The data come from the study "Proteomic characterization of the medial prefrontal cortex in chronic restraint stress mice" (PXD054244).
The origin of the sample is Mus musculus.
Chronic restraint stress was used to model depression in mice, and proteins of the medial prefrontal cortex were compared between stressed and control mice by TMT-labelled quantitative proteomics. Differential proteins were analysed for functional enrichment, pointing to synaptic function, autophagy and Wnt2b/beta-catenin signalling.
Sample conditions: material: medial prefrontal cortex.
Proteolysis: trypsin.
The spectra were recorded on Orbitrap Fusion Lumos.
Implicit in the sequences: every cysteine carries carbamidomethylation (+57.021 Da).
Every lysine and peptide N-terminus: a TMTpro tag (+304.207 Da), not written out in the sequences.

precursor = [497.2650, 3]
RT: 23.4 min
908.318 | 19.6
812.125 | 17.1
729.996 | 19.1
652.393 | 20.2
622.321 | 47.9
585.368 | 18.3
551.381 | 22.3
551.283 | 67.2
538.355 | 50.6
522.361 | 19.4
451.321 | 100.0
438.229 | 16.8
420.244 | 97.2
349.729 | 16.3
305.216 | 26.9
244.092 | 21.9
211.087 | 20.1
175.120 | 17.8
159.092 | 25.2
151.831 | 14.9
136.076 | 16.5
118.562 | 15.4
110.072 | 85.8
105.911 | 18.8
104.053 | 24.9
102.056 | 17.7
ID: DMATDNSK
Match confidence: 0.90
Mods: only the fixed ones | Observed mass: 1488.773 Da
Annotation: imm(M) 104.053 | whole tag 305.216 | b1 420.244 | y1 451.321 | y2 538.355 | b2 551.283 | b3 622.321 | y3 652.393